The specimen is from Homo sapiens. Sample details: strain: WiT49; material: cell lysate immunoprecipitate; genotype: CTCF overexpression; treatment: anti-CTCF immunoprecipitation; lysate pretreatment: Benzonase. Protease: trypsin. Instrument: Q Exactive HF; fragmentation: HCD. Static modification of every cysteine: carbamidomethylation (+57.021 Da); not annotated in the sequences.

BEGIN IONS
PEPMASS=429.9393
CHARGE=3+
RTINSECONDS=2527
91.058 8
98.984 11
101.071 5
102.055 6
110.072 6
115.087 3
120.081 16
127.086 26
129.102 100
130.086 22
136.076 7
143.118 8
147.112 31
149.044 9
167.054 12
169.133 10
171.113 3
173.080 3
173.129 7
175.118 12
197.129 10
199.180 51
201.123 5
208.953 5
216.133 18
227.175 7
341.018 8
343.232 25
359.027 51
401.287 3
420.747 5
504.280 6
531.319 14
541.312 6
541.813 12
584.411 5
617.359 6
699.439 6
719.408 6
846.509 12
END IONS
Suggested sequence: LISKFDKLPVK, probability 0.99
Modifications: none
Molecular formula: C62H106N14O15
Monoisotopic mass: 1286.7962 Da
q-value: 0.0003
Protein match: AT-rich interactive domain-containing protein 1A (ARID1A, O14497)
Position in protein: 1805-1815
Organism: Homo sapiens
Observed mass: 1286.796 Da
Peak assignments: 120.08 imm. F | 129.10 y1-H2O | 130.09 y1-NH3 | 147.11 y1 | 199.18 a2 | 227.18 b2 | 343.23 y3 | 504.28 int(FDKL) | 531.32 y9(2+) | 584.41 y5 | 699.44 y6 | 846.51 y7